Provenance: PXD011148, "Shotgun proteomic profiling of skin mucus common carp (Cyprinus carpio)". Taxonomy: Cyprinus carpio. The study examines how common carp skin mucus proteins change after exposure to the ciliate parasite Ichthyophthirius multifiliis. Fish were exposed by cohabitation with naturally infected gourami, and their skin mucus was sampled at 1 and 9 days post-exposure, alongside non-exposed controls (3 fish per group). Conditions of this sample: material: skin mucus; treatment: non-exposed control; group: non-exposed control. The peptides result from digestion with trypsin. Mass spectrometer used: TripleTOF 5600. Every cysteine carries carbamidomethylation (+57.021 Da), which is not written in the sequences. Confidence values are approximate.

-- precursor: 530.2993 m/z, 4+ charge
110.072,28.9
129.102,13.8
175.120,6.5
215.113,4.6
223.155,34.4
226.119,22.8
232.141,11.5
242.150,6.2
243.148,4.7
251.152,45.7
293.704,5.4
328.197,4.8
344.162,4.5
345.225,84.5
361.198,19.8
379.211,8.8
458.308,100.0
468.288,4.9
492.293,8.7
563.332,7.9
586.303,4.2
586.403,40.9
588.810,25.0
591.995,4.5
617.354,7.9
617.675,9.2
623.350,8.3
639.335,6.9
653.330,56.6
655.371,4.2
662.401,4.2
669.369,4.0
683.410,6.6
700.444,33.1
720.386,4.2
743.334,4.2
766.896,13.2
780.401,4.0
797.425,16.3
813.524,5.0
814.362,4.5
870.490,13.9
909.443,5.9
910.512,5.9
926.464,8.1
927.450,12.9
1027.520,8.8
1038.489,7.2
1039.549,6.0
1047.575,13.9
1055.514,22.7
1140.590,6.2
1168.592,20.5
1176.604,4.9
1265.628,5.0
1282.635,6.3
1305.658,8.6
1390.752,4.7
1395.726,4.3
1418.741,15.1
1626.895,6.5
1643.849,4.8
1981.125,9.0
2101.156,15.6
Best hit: HLQLAVRNDEELNKLLGR
Est. probability: 99%
Modifications: none | Elemental formula: C91H156N30O28 | Calculated mass: 2117.1705 Da | Error: -1.2 ppm | Cleavages seen: 15 of 17 | Precursor neutral mass: 2117.168 Da | Stretches of unproven order: R7-D9
Interpreted peaks: y4 = 458.308; y3 = 345.225; b11++ = 653.330; b2 = 251.152; y5 = 586.403; a2 = 223.155; y6 = 700.444; imm. H = 110.072; b10++ = 588.810; b3-H2O = 361.198; b12 = 1418.741; y15++ = 870.490; b9 = 1047.575; b13++ = 766.896; y2 = 232.141; y17 = 1981.125; b3 = 379.211; b4 = 492.293; b11 = 1305.658; y16+++ = 623.350; b5 = 563.332; y6-NH3 = 683.410; y14 = 1626.895; y1 = 175.120; internal LQ = 242.150; y5++ = 293.704; y7 = 813.524; b10 = 1176.604; y3-NH3 = 328.197; b14-NH3 = 1643.849; internal NK = 243.148; a12 = 1390.752; y2-NH3 = 215.113; b15+++ = 591.995; y12-NH3++ = 720.386; b6 = 662.401